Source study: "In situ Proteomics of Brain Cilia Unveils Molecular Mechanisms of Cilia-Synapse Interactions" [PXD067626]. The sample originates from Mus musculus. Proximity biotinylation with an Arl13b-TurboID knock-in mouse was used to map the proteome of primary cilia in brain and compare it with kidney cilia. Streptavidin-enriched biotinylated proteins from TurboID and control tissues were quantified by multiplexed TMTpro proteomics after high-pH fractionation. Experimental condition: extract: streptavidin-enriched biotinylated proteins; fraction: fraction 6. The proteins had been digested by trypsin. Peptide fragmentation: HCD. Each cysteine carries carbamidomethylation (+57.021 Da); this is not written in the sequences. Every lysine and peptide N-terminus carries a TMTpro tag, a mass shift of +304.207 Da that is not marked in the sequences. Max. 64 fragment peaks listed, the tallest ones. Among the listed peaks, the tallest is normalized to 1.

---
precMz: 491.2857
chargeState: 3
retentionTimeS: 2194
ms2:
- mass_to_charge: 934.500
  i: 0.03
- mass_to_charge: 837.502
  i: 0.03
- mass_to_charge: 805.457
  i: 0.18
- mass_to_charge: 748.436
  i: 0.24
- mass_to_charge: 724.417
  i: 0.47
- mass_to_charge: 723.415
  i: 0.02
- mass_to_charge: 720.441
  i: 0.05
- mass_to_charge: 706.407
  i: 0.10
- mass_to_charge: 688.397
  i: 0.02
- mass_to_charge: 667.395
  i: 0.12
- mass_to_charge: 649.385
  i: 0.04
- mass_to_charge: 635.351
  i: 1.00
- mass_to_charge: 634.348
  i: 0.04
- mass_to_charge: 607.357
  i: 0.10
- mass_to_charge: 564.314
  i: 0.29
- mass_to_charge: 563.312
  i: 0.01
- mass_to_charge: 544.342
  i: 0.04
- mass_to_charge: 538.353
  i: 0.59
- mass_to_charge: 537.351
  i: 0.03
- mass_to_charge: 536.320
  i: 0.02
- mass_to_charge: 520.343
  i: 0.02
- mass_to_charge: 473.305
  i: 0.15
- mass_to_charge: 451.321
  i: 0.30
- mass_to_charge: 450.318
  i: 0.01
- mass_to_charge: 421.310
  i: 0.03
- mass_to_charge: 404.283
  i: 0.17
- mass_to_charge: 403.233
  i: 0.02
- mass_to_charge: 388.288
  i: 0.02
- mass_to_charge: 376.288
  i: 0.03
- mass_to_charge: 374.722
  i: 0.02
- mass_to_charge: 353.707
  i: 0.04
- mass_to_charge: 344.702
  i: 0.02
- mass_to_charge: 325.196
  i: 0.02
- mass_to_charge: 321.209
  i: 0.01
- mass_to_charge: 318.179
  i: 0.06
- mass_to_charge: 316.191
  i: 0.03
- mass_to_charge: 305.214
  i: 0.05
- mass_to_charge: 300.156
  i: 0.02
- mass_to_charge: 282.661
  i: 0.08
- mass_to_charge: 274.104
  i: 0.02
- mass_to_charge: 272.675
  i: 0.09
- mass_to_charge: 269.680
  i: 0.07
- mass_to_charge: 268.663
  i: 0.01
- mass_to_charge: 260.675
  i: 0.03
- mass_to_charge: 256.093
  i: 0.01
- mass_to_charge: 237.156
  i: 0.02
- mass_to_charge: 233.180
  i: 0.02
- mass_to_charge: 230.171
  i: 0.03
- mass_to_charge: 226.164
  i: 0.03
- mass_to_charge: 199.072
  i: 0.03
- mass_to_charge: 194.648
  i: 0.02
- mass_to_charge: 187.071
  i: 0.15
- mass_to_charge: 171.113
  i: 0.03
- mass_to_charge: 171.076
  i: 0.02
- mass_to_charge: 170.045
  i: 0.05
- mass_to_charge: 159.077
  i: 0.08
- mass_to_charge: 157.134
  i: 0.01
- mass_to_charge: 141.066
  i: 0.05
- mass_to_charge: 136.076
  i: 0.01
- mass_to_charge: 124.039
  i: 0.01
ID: VCALGESK (prob. 0.99)
Modified residues: only the fixed ones; Chemical formula: C51[13C]14H112N12[15N]4O19S; Monoisotopic mass: 1470.8361 Da; Matched intensity: 81%; Backbone bonds with an ion: 7 of 7; From protein: WD repeat-containing protein 1 (Wdr1, O88342); Residues: 224-231; Organism: Mus musculus; Precursor neutral mass: 1470.835 Da; Order not fixed by the main ion series: none
Labelled peaks:
  635.351 b3
  538.353 y2
  724.417 y4
  451.321 y1
  564.314 b2
  748.436 b4
  805.457 b5
  404.283 b1
  187.071 GE internal
  667.395 y3
  607.357 a3
  706.407 y4-H2O
  159.077 GE-CO internal
  269.680 y2(2+)
  720.441 a4
  305.214 cleaved tag
  353.707 y4-H2O(2+)
  649.385 y3-H2O
  260.675 y2-H2O(2+)
  226.164 y1(2+)
  934.500 b6
  376.288 a1
  837.502 y5
  171.113 LG internal
  520.343 y2-H2O
  274.104 GES internal
  325.196 y3-H2O(2+)
  300.156 LGE internal
  536.320 a2
  256.093 GES-H2O internal